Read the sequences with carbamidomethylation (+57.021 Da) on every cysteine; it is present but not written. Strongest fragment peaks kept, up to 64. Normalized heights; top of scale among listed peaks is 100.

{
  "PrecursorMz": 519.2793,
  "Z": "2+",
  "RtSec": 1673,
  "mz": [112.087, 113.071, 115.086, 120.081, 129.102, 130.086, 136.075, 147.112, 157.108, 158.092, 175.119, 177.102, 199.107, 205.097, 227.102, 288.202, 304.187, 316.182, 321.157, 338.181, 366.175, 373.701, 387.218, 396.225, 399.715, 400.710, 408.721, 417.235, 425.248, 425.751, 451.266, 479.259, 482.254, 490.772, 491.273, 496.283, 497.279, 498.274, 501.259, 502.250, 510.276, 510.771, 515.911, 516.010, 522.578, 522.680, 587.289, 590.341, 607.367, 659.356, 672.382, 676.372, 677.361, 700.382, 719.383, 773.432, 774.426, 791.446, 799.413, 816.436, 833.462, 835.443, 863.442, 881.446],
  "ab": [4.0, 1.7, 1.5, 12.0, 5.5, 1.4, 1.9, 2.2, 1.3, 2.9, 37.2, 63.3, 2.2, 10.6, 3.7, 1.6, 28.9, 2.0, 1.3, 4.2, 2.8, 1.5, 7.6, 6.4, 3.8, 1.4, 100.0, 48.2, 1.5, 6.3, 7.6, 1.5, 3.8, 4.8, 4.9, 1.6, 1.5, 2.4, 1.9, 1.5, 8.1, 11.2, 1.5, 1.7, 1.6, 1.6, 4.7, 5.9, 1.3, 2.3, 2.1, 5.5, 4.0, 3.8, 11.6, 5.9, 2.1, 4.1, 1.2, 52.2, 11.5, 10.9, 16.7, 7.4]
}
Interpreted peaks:
175.119  y(1)
338.181  y(2)
451.266  y(3)
607.367  y(4)
304.187  y(4) 2+
833.462  y(6)
417.235  y(6) 2+
490.772  y(7) 2+
205.097  b(2)
587.289  b(5)
700.382  b(6)
863.442  b(7)
157.108  y(1)-H2O
158.092  y(1)-NH3
321.157  y(2)-NH3
590.341  y(4)-NH3
719.383  y(5)-NH3
816.436  y(6)-NH3
408.721  y(6)-NH3 2+
482.254  y(7)-NH3 2+
177.102  a(2)
672.382  a(6)
835.443  a(7)
510.276  precursor-H2O 2+
510.771  precursor-NH3 2+
199.107  int PE-CO
227.102  int PE
112.087  immonium R-NH3
120.081  immonium F
136.075  immonium Y
491.273  y(7) 2+ isotope
Proposed sequence: GFPERLYR
ID confidence: very high, 99%
Modifications: none | Molecular formula: C48H72N14O12 | Precursor error: -1.3 ppm | Bond coverage: 6 of 7 | Neutral mass: 1036.544 Da | Order not fixed by the main ion series: P3-E4

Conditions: The sample: run type: standard. Fragmentation was carried out by HCD. No biological sample was used; the peptides were synthesised.